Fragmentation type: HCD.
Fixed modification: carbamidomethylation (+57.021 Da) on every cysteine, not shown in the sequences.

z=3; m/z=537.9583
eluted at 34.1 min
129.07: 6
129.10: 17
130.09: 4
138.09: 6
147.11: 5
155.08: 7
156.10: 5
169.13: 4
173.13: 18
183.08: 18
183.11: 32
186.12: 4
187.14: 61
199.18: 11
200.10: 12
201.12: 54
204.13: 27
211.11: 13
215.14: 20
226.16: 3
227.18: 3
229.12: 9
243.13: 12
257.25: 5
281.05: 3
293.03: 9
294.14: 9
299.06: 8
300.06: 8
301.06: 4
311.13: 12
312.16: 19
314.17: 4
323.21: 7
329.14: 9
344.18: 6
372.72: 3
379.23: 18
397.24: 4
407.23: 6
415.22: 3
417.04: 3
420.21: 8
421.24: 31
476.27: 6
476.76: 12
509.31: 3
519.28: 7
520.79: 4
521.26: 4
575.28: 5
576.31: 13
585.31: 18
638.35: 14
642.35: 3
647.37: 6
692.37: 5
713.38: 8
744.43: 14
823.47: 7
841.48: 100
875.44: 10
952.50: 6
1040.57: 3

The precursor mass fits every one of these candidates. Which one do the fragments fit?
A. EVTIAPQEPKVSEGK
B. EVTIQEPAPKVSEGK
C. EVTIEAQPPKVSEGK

C: EVTIEAQPPKVSEGK. The counts of b and y ions that match are 10 for A, 10 for B and 14 for C.

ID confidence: 99%
Marked peaks: y1-18 at 129.10, y1-17 at 130.09, y1 at 147.11, y2-18 at 186.12, internal TI-28 at 187.14, internal AQ at 200.10, a2 at 201.12, y2 at 204.13, b2-18 at 211.11, internal TI at 215.14, internal PK at 226.16, b2 at 229.12, internal IE at 243.13, internal EAQ-18 at 311.13, b3-18 at 312.16, internal IEA at 314.17, internal PPK at 323.21, internal EAQ at 329.14, internal TIE at 344.18, y7^2 at 372.72, internal TIEA at 415.22, y4 at 420.21, y8^2 at 421.24, y9-18^2 at 476.27, y9-17^2 at 476.76, internal PPKVS at 509.31, y5 at 519.28, y10^2 at 520.79, y11-18^2 at 576.31, y11^2 at 585.31, internal PPKVSE at 638.35, y6 at 647.37, y13^2 at 692.37, y7 at 744.43, y8-18 at 823.47, y8 at 841.48, y9-17 at 952.50, y10 at 1040.57